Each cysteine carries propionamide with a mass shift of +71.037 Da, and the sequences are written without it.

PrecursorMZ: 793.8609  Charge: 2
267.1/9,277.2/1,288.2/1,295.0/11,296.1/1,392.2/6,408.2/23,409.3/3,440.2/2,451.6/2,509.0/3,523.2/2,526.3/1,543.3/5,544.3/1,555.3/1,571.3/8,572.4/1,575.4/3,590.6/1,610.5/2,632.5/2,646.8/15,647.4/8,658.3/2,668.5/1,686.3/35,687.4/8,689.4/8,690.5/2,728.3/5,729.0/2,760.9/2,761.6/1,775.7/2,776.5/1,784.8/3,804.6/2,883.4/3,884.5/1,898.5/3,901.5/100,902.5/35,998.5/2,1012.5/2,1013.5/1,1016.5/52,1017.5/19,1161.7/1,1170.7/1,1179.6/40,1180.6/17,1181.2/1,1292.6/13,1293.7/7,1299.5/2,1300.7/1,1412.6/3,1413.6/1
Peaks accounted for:
| m/z | ion |
|---|---|
| 288.2 | y(2) |
| 575.4 | y(5) |
| 632.5 | y(6) |
| 689.4 | y(7) |
| 901.5 | y(9) |
| 1016.5 | y(10) |
| 509.0 | y(10)²⁺ |
| 1179.6 | y(11) |
| 1292.6 | y(12) |
| 646.8 | y(12)²⁺ |
| 728.3 | y(13)²⁺ |
| 295.0 | b(2) |
| 408.2 | b(3) |
| 571.3 | b(4) |
| 686.3 | b(5) |
| 898.5 | b(7) |
| 1012.5 | b(9) |
| 1299.5 | b(12) |
| 1412.6 | b(13) |
| 883.4 | y(9)-H2O |
| 267.1 | a(2) |
| 543.3 | a(4) |
| 658.3 | a(5) |
| 409.3 | b(3)+i |
| 572.4 | b(4)+i |
| 687.4 | b(5)+i |
| 690.5 | y(7)+i |
| 902.5 | y(9)+i |
| 1013.5 | b(9)+i |
| 1017.5 | y(10)+i |
| 1180.6 | y(11)+i |
| 1293.7 | y(12)+i |
| 1300.7 | b(12)+i |
| 1413.6 | b(13)+i |
Peptide matches:
1) MYLYDPDGGGTELR	high, 99%
Molecular formula: C69H103N17O24S; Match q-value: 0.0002; Observed mass: 1585.707 Da; Residues whose order the peaks leave open: P6-D7, G10-E12

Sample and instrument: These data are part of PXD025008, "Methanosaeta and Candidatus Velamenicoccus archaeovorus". The sample: run type: fraction series; organism: Methanosaeta and Candidatus Velamenicoccus archaeovorus (enrichment culture); material: cells; medium: methanogenic medium with limonene as carbon source; extract: 10 000 S pellet (10kS cells); fraction: gel slice 02. The digest was prepared with trypsin. The peptide ions were fragmented by CID; the mass spectrometer was LTQ Orbitrap Velos. Fragment m/z values are accurate only to about 0.5.